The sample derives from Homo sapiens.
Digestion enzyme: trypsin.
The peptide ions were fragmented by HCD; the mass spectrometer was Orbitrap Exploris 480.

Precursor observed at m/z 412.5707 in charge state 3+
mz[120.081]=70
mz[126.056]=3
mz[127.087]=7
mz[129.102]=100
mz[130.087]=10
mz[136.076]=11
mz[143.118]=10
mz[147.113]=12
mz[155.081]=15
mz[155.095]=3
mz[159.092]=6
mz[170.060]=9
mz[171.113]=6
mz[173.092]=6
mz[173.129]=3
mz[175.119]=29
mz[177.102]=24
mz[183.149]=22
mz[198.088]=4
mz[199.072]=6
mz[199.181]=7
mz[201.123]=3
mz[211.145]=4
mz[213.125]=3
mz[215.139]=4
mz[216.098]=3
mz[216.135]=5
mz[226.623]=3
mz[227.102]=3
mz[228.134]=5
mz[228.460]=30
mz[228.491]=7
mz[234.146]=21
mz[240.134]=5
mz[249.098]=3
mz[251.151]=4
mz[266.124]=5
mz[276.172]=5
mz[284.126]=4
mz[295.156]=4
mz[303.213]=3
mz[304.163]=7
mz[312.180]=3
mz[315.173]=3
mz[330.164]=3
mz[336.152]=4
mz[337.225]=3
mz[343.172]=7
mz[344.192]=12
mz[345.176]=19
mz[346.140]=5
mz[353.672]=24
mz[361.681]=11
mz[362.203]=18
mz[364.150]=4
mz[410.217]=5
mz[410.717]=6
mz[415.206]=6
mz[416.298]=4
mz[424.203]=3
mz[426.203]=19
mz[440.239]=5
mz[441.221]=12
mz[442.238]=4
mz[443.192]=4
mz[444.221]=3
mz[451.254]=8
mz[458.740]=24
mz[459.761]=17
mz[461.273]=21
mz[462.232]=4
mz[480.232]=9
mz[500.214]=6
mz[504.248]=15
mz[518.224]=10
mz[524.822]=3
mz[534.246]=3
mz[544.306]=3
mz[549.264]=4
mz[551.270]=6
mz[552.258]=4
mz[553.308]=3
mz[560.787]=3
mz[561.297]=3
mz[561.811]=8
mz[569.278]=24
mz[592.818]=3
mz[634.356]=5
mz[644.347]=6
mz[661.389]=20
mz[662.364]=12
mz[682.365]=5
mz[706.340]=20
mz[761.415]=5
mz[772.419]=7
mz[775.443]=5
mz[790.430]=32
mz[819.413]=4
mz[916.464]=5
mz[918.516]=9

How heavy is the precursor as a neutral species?
Evaluating 3 × (m/z − 1.00728) gives 1234.690 Da.

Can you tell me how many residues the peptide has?
Residue count: 11.

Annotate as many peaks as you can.
120.081 [immonium F]; 129.102 [y1-H2O]; 130.087 [y1-NH3]; 143.118 [a2]; 147.113 [y1]; 171.113 [b2]; 173.092 [y3-NH3++]; 216.135 [y2-H2O]; 234.146 [y2]; 330.164 [internal ESL]; 344.192 [y3-H2O]; 345.176 [y3-NH3]; 362.203 [y3]; 451.254 [y8-NH3++]; 459.761 [y8++]; 461.273 [y4]; 462.232 [internal GFKE]; 561.811 [y10++]; 644.347 [b6-H2O]; 661.389 [y6]; 772.419 [y7-H2O]; 775.443 [b7]; 790.430 [y7]; 918.516 [y8]

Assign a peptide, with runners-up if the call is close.
LGFKESLVQSK
Chance of being right: 99%
Further peaks fit a co-eluting peptide: ESFPGPIPLHQHER (4+, m/z 411.71): 175.119 [y1]; 304.163 [y2]; 364.150 [b3]; 441.221 [y3]; 518.224 [b5]; 569.278 [y4]; 706.340 [y5]